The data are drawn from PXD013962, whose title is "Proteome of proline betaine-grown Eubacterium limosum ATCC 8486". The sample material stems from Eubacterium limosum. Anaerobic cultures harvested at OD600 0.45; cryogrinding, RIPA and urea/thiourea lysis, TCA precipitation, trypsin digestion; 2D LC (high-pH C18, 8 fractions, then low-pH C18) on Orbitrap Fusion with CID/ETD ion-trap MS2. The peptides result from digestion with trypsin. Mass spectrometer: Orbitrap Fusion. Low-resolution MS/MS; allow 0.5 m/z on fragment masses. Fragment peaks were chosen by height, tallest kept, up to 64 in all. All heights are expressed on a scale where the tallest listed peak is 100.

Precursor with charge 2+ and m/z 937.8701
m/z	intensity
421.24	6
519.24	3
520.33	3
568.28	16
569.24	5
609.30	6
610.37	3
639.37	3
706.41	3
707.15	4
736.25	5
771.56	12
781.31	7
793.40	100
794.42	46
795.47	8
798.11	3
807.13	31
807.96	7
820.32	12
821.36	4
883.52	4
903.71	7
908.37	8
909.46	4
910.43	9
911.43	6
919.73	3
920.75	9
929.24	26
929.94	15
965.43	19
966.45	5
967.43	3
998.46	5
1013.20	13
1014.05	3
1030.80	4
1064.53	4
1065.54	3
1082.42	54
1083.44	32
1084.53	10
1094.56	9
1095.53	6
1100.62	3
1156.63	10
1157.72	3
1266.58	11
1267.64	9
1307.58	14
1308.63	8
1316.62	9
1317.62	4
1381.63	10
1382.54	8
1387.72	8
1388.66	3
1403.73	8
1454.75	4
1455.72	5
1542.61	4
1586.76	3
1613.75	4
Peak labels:
421.24 → y3
568.28 → y4
639.37 → y5
793.40 → y7
908.37 → y8
965.43 → y9
1094.56 → y10
1266.58 → y12
1381.63 → y13
771.56 → y14^2+
807.13 → y15^2+
609.30 → b5
781.31 → b7
910.43 → b8
967.43 → b9
1082.42 → b10
1307.58 → b13
1454.75 → b14
1064.53 → b10-18
929.24 → p-18^2+
569.24 → y4 13C
610.37 → b5 13C
794.42 → y7 13C
909.46 → y8 13C
911.43 → b8 13C
966.45 → y9 13C
1083.44 → b10 13C
1095.53 → y10 13C
1267.64 → y12 13C
1308.63 → b13 13C
1382.54 → y13 13C
1455.72 → b14 13C
Proposed sequence: YVAC[Carbamidomethyl]N[Deamidated]GDEGDPGAFMDR
Probability: 98%
Theoretical neutral mass: 1873.7247 Da | Precursor mass error: +0.5 ppm | Explained intensity: 72% | Cleavages seen: 11 of 16 | Precursor neutral mass: 1873.726 Da